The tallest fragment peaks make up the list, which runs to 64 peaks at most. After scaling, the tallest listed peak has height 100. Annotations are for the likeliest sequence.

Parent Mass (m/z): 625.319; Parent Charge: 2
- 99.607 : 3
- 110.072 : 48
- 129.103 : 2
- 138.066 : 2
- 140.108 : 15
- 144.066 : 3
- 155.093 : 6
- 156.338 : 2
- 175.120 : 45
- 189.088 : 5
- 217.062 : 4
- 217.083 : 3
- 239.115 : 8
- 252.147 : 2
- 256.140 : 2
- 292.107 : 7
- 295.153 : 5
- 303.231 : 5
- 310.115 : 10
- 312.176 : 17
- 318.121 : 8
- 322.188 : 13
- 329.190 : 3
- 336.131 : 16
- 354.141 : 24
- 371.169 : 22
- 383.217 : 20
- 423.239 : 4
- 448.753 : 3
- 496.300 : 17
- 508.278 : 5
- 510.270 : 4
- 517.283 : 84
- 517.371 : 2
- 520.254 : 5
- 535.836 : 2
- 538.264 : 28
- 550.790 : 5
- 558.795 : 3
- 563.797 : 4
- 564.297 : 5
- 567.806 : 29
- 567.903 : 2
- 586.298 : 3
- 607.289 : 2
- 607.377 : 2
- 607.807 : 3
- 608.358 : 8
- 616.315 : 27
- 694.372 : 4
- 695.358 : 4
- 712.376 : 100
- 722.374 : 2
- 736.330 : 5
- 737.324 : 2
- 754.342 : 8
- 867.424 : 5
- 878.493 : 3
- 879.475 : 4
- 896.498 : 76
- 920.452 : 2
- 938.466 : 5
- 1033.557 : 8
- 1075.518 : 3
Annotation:
- 110.072: imm. H
- 175.120: y1
- 189.088: a2
- 217.083: b2
- 239.115: internal TH
- 295.153: y2-NH3
- 312.176: y2
- 322.188: internal HK(prop)
- 336.131: b3-H2O
- 354.141: b3
- 383.217: y3
- 423.239: internal THK(prop)
- 448.753: y7++
- 496.300: y4
- 508.278: y8-H2O++
- 510.270: a4
- 517.283: y8++
- 520.254: b4-H2O
- 538.264: b4
- 567.806: y9++
- 607.289: b5-H2O
- 616.315: parent-H2O++
- 694.372: y6-H2O
- 712.376: y6
- 736.330: b6-H2O
- 754.342: b6
- 867.424: b7
- 878.493: y7-H2O
- 879.475: y7-NH3
- 896.498: y7
- 920.452: b8-H2O
- 938.466: b8
- 1033.557: y8
- 1075.518: b9
Top candidate: DTHK(prop)SEIAHR
How sure: probable, 90%
Chemical formula: C52H84N18O18 | Backbone bonds with an ion: 8 of 9 | Protein: Albumin (ALB, P02769) | Protein positions: 25-34 | Taxon: Bos taurus | Order taken from the database: S5-E6

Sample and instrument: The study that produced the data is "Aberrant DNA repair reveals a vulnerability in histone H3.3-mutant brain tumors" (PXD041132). The sample material stems from Homo sapiens. The sample: strain: U2OS; material: cells (histone gel bands from total extract). Enzyme used for proteolysis: trypsin. Acquired on Q Exactive HF with HCD.